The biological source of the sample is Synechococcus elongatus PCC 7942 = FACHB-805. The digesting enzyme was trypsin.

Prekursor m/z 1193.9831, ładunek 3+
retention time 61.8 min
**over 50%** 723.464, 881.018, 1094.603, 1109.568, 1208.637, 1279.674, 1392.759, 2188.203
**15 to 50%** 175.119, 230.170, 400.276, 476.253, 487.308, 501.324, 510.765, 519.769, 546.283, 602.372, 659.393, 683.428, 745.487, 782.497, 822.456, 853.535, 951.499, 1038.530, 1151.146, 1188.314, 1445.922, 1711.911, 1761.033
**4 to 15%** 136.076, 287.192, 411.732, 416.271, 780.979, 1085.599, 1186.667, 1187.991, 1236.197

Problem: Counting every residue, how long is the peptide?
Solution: It contains 28 residues.

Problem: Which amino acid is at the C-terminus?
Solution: Arginine (R)

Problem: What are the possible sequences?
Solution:
1. (tmt)-GLTTGYESAVAIPSAGDAEDLTK(tmt)ENVK(tmt)R (firm, 99%)

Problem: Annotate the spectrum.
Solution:
136.076,Y immonium
175.119,y_1
230.170,intact tag
287.192,b_1
400.276,b_2
487.308,int. K(tmt)E
501.324,b_3
602.372,b_4
659.393,b_5
723.464,y_8²⁺
745.487,y_4
780.979,y_9²⁺
822.456,b_6
881.018,y_11²⁺
951.499,b_7
1038.530,b_8
1085.599,y_16-H2O²⁺
1094.603,y_16²⁺
1109.568,b_9
1151.146,y_17²⁺
1186.667,y_18²⁺
1187.991,precursor-H2O³⁺
1188.314,precursor-NH3³⁺
1208.637,b_10
1236.197,y_19²⁺
1279.674,b_11
1392.759,b_12
1445.922,y_8
1761.033,y_11
2188.203,y_16

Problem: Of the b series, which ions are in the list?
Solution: b1, b2, b3, b4, b5, b6, b7, b8, b9, b10, b11 and b12.

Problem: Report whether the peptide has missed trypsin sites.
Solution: Yes; the enzyme missed 2, after K23 and K27.

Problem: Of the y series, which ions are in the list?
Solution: y1, y4, y8, y9, y11, y16, y17, y18 and y19.

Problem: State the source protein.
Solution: Photosystem II extrinsic protein O (psbO, P11472), residues 191 to 218.